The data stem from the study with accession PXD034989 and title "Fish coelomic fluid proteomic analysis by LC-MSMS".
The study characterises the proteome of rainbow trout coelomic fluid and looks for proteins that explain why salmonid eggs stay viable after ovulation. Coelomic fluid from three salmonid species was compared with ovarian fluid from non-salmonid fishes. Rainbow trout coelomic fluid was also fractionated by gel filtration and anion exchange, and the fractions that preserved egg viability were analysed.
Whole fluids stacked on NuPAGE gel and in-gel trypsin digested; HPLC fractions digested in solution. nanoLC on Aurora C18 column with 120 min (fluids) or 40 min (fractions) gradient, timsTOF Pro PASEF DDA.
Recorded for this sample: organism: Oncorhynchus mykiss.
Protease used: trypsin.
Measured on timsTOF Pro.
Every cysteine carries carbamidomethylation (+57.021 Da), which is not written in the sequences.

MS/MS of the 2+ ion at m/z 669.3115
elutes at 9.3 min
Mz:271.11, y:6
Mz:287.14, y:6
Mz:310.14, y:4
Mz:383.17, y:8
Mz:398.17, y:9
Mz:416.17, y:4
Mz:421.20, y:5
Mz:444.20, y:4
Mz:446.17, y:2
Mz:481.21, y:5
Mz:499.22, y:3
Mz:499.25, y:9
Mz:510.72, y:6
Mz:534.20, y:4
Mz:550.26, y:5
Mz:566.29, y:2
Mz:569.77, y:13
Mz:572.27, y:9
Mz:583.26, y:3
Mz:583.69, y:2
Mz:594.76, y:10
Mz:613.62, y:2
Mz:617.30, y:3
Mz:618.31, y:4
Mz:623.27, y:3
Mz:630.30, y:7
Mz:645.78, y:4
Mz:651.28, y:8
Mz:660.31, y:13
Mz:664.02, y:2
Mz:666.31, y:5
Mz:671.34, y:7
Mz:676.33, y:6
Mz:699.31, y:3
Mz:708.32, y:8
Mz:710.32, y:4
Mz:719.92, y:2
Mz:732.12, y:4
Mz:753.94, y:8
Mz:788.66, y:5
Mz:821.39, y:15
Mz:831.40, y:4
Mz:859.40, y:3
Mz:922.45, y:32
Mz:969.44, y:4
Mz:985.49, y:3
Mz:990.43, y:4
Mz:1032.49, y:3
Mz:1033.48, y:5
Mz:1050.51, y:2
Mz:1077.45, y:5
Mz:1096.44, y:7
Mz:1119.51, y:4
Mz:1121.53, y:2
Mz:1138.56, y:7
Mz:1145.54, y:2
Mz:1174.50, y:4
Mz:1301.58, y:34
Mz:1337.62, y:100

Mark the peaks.
444.20 y3
708.32 y5
821.39 y6
922.45 y7
1050.51 y8
416.17 b4
630.30 b6
1032.49 y8-18
1033.48 y8-17
1119.51 y9-18
398.17 b4-18
499.22 b5-18
1174.50 b10-17
660.31 prec-18(2+)

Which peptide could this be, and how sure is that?
EASQTITYHCK (0.99)